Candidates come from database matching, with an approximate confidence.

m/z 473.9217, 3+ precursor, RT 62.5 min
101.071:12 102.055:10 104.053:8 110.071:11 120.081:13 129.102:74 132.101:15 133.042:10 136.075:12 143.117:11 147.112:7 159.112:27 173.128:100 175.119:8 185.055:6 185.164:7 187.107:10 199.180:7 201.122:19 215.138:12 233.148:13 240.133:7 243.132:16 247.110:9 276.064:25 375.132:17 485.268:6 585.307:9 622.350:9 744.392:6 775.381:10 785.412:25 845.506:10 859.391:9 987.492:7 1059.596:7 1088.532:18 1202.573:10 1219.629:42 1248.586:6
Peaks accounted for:
132.101 → y1 +L
233.148 → y2 +T
845.506 → y8
1059.596 → y10 +DV
1219.629 → y11 +C[Carbamidomethyl]
201.122 → b2 +TV
215.138 → y2-18
173.128 → a2
375.132 → int VC[Carbamidomethyl]D
102.055 → imm. E
133.042 → imm. C(cam)
Best match: TVC[Carbamidomethyl]DVAEKGVKTL
Reliability: 90%
Other candidates: n/a
Modified residues: carbamidomethylation on C3
Formula: C60H106N16O21S
Monoisotopic mass: 1418.7439 Da
Precursor error: -0.5 ppm
Explained intensity: 40%
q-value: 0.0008
Source protein: Perilipin-3 (Plin3, Q9DBG5)
Measured neutral mass: 1418.743 Da
Residues the ladder does not order: T1-V2, D4-V5, A6-K11

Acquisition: The biological source of the sample is Mus musculus. Proteolytic digestion was not part of the sample preparation. The mass spectrometer used for acquisition was Q Exactive.